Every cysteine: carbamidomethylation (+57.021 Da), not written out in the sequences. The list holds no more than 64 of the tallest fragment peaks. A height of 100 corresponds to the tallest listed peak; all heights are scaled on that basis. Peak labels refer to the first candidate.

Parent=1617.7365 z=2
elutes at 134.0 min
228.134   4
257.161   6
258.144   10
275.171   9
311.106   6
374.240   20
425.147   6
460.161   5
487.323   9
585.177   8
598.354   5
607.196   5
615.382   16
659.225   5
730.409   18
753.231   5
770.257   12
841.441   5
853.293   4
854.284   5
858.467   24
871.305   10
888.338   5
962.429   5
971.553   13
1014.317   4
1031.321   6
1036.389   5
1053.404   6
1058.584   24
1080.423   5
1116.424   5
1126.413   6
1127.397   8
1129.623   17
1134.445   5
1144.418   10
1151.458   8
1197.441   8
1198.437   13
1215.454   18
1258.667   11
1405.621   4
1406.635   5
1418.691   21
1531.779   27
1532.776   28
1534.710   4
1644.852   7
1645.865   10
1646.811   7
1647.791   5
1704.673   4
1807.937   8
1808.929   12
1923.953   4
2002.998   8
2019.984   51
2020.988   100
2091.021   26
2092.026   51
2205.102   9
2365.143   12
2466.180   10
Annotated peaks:
int VQ: 228.13
y2-H2O: 257.16
y2-NH3: 258.14
y2: 275.17
b2: 311.11
y3: 374.24
b3: 425.15
int NCGQ: 460.16
y4: 487.32
b4: 585.18
y5-NH3: 598.35
y5: 615.38
y6: 730.41
b6-NH3: 753.23
b6: 770.26
y7-NH3: 841.44
b7-H2O: 853.29
b7-NH3: 854.28
y7: 858.47
b7: 871.31
y8: 971.55
b8-NH3: 1014.32
y9: 1058.58
b9-CH4SO: 1080.42
a9: 1116.42
b9-H2O: 1126.41
b9-NH3: 1127.40
y10: 1129.62
b9: 1144.42
b10-CH4SO: 1151.46
b10-H2O: 1197.44
b10-NH3: 1198.44
b10: 1215.45
y11: 1258.67
y12: 1418.69
y13: 1531.78
y13 M+1: 1532.78
y14: 1644.85
y14 M+1: 1645.87
y15: 1807.94
y15 M+1: 1808.93
y17-NH3: 2003.00
y17: 2019.98
y17 M+1: 2020.99
y18: 2091.02
y18 M+1: 2092.03
Best candidate: YM[Oxidation]NCGQTCIAPDYILCEASLQDQIVQK
Certainty: 0.99
Share of listed intensity explained: 86% | Cleavages seen: 21 of 26 | From protein: Aldehyde dehydrogenase family 3 member A2 (Aldh3a2, A0A8I6AF13) | Organism: Rattus norvegicus | Order not fixed by the main ion series: Y1-M2, G5-Q6, C8-I9, P11-D12, Q26-K27

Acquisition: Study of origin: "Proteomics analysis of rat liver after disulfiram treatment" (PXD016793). In terms of species, the sample is from Rattus norvegicus. The sample: strain: Sprague-Dawley; material: liver; treatment: none (standard diet alone); dose: 0 mg/kg body weight; medium: standard diet; time: 12 weeks. Proteolysis: trypsin. The instrument in this experiment was Q Exactive; ions were fragmented by HCD.